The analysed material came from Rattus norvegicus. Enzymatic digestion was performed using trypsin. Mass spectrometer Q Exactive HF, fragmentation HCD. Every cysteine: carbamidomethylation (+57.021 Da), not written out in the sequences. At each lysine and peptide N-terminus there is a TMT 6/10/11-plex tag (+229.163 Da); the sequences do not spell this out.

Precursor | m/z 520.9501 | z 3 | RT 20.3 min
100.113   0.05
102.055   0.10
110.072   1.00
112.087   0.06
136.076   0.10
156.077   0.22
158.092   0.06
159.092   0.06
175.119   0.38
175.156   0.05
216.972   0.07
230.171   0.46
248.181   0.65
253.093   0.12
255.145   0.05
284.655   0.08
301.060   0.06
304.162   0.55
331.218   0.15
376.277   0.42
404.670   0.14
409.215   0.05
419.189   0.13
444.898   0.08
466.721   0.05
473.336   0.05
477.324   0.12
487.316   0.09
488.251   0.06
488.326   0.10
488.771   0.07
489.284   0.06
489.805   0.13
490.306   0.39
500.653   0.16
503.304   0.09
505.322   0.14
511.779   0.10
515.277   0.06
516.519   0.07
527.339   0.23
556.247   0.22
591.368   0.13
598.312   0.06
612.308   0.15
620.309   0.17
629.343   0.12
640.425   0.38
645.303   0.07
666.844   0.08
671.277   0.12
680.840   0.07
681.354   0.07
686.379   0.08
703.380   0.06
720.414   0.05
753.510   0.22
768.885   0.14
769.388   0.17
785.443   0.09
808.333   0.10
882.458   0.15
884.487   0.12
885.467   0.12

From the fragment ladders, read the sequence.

Precursor neutral mass is 1559.828 Da (m/z 520.9501, charge state 3+).

y series, C-terminal residue first, counted from water plus a proton (19.018):
y1 175.119: +156.101 = R
y2 304.162: +129.043 = E
y3 419.189: +115.027 = maybe D
y4 556.247: +137.058 = H
y5 671.277: +115.030 = D
y6 808.333: +137.056 = H
MH+ minus the last y ion: 752.50 = an unread stretch

b series read N-terminus first; origin at a proton (1.007):
b1 331.218: +330.211 = T with the terminal +229.16
b3 527.339: +196.121 = possibly P + V (order not shown)
b4 640.425: +113.086 = L/I
b5 753.510: +113.085 = L/I

Combined: T(196.121 Da)LLHDH(115.027 Da)ER. These steps give only the mass of each gap. Mass does not tell L from I, so L stands for either.

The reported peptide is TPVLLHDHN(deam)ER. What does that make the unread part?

PV weighs 196.121, for the gap of 196.121.
N(deam) weighs 115.027, for the gap of 115.027.
Its calculated mass is 1559.826 Da, and the precursor gives 1559.828.

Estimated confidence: 99%
Assigned peaks:
| m/z | ion |
|---|---|
| 175.119 | y_1 +R |
| 304.162 | y_2 +E |
| 419.189 | y_3 +N(deam) |
| 556.247 | y_4 +H |
| 671.277 | y_5 +D |
| 808.333 | y_6 +H |
| 404.670 | y_6++ |
| 331.218 | b_1 +T |
| 527.339 | b_3 +PV |
| 640.425 | b_4 +L |
| 753.510 | b_5 +L |
| 503.304 | b_7++ +HD |
| 629.343 | b_9++ +HN(deam) |
| 158.092 | y_1-NH3 |
| 515.277 | precursor-NH3+++ |
| 102.055 | Imm-E |
| 110.072 | Imm-H |
| 112.087 | Imm-R-NH3 |
| 230.171 | whole tag |